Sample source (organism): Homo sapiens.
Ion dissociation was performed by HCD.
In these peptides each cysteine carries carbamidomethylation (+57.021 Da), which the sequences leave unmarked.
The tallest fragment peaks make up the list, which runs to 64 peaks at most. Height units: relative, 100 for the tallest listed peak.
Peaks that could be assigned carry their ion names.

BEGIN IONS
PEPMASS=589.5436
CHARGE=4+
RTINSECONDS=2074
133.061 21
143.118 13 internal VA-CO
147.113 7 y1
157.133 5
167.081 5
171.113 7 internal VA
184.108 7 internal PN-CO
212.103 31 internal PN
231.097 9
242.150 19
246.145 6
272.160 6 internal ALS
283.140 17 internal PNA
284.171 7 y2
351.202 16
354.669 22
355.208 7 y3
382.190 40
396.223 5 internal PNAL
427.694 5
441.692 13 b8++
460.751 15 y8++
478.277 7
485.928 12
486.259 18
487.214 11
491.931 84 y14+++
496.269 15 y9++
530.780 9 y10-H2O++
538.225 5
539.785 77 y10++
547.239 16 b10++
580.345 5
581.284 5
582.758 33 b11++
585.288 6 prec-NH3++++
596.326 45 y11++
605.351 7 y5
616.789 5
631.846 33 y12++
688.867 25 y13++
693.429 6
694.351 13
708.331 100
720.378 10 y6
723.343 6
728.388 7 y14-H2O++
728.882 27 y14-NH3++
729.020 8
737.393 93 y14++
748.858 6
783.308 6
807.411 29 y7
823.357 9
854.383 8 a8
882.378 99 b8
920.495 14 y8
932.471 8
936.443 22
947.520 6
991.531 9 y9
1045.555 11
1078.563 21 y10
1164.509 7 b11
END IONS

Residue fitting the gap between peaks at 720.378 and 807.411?
The two peaks differ by 87.033; this matches serine (S), residue mass 87.032.

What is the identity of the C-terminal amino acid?
K = lysine.

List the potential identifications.
[+43.0058]-AVAHVDDMPNALSALSDLHAHK
Chance of being right: 99%

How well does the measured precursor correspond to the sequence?
m/z (calc) = 589.5432; error = +0.7 ppm.

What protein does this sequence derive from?
Hemoglobin subunit alpha (HBA1, P69905), residues 70 to 91.